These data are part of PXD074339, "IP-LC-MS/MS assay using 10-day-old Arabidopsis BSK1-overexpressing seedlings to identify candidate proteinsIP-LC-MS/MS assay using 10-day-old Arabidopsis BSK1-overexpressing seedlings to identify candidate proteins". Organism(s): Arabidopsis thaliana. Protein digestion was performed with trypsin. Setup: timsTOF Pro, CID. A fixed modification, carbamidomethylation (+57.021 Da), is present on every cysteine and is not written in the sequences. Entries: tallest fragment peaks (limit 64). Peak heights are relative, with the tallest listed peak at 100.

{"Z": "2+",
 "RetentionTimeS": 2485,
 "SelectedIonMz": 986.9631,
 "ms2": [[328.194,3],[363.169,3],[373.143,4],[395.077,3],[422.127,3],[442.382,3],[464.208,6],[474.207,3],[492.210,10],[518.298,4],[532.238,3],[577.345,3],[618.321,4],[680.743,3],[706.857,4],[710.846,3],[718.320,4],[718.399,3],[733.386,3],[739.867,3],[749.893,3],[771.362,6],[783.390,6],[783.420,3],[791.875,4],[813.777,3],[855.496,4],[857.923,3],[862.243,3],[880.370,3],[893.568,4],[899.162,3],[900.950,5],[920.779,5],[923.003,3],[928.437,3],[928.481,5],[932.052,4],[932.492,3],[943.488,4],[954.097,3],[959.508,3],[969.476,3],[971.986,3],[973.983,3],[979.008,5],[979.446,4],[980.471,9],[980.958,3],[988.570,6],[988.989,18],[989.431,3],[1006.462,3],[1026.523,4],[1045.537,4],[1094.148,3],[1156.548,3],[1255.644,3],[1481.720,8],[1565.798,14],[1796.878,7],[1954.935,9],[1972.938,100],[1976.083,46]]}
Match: FSQEPEPIDWDYYRK (about even, 60%)
Observed mass: 1971.912 Da
Fragment assignments: 363.169 [b3], 474.207 [b4-18], 492.210 [b4], 928.437 [b8], 1481.720 [y11]